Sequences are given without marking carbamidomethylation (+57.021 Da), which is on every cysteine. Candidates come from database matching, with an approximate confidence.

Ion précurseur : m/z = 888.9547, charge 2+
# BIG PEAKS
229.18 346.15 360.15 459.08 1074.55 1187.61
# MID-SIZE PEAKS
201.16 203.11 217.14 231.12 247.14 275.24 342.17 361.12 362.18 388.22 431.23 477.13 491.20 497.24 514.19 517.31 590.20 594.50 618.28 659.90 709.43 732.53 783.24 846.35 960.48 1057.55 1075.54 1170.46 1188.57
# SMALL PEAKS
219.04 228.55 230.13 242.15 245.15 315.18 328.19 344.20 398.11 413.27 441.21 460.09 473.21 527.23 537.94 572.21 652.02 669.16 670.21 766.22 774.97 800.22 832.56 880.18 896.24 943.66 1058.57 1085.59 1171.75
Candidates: {"IDMVMINNNNTELKK": "99%"}
PTMs: none; Chemical formula: C74H129N21O25S2; Monoisotopic mass: 1775.8910 Da; Error: +2.2 ppm; Intensity explained: 66%; Precursor neutral mass: 1775.895 Da; Order taken from the database: none
Assignments:
- b3, 360.15
- y9, 1074.55
- b2, 229.18
- y10, 1187.61
- b4, 459.08
- a4, 431.23
- y8, 960.48
- y9-NH3, 1057.55
- b5, 590.20
- y9 iso1, 1075.54
- y10 iso1, 1188.57
- y2, 275.24
- y11^2, 659.90
- y3, 388.22
- y7, 846.35
- b3 iso1, 361.12
- y6, 732.53
- y5, 618.28
- a2, 201.16
- y4, 517.31
- y10^2, 594.50
- y12^2, 709.43
- b3-H2O, 342.17
- y13^2, 774.97
- b5-H2O, 572.21
- y9-NH3 iso1, 1058.57
- y9^2, 537.94
- b7-NH3, 800.22
- b4 iso1, 460.09
- y14^2, 832.56
- b4-H2O, 441.21

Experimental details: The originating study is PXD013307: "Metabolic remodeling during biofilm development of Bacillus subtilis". Sample from Bacillus subtilis subsp. subtilis NCIB 3610 = ATCC 6051 = DSM 10. Sample details: strain: NCIB 3610; material: pellicle biofilm cells; time: 32 h. enzyme=trypsin. Fragmentation was done with HCD. Expect fragment mass errors of up to 0.5 m/z.